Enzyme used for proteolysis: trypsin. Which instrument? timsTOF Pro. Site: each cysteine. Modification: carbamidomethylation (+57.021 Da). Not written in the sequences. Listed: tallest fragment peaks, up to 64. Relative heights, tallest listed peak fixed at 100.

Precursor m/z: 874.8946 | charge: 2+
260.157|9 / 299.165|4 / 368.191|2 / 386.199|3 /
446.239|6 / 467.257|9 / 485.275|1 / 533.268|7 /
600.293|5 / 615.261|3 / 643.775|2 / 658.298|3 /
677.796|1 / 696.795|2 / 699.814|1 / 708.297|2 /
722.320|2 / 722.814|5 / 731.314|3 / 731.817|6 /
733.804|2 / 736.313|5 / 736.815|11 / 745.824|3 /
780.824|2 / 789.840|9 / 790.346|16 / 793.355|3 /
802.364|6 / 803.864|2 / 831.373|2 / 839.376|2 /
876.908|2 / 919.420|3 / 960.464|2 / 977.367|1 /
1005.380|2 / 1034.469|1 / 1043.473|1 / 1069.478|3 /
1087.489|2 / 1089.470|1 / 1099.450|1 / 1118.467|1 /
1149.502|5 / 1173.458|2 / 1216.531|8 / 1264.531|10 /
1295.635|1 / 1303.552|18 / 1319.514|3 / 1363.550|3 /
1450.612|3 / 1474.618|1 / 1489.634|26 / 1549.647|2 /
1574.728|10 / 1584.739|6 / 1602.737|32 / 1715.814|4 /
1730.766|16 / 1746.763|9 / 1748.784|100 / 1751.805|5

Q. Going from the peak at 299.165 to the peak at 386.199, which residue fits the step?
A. That is a gap of 87.034, so it matches serine (S) (residue mass 87.032).

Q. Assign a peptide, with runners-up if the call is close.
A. AVQSVDDDKEESWLQ (secure, 99%)

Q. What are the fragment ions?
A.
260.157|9 y2 / 299.165|4 b3 / 368.191|2 b4-H2O / 386.199|3 b4 /
446.239|6 y3 / 467.257|9 b5-H2O / 485.275|1 b5 / 533.268|7 y4 /
600.293|5 b6 / 615.261|3 unassigned / 643.775|2 b12-NH3 2+ / 658.298|3 unassigned /
677.796|1 unassigned / 696.795|2 unassigned / 699.814|1 unassigned / 708.297|2 unassigned /
722.320|2 unassigned / 722.814|5 unassigned / 731.314|3 unassigned / 731.817|6 unassigned /
733.804|2 unassigned / 736.313|5 b13-H2O 2+ / 736.815|11 b13-NH3 2+ / 745.824|3 unassigned /
780.824|2 y13-H2O 2+ / 789.840|9 y13 2+ / 790.346|16 y13 2+ M+1 / 793.355|3 b14-NH3 2+ /
802.364|6 unassigned / 803.864|2 unassigned / 831.373|2 unassigned / 839.376|2 y14 2+ /
876.908|2 unassigned / 919.420|3 unassigned / 960.464|2 unassigned / 977.367|1 unassigned /
1005.380|2 unassigned / 1034.469|1 y8 / 1043.473|1 unassigned / 1069.478|3 b10-H2O /
1087.489|2 b10 / 1089.470|1 unassigned / 1099.450|1 unassigned / 1118.467|1 unassigned /
1149.502|5 y9 / 1173.458|2 unassigned / 1216.531|8 b11 / 1264.531|10 y10 /
1295.635|1 unassigned / 1303.552|18 b12 / 1319.514|3 unassigned / 1363.550|3 unassigned /
1450.612|3 y12 / 1474.618|1 unassigned / 1489.634|26 b13 / 1549.647|2 unassigned /
1574.728|10 a14 / 1584.739|6 b14-H2O / 1602.737|32 b14 / 1715.814|4 unassigned /
1730.766|16 unassigned / 1746.763|9 unassigned / 1748.784|100 precursor / 1751.805|5 unassigned

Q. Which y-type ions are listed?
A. y2, y3, y4, y8, y9, y10, y12, y13 and y14.

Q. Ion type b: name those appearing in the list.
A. b3, b4, b5, b6, b10, b11, b12, b13 and b14.

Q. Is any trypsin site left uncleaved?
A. 1 missed, following K9.

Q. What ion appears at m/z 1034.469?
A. m/z 1034.469 represents y8, namely the last 8 residues (DKEESWLQ), charge 1+.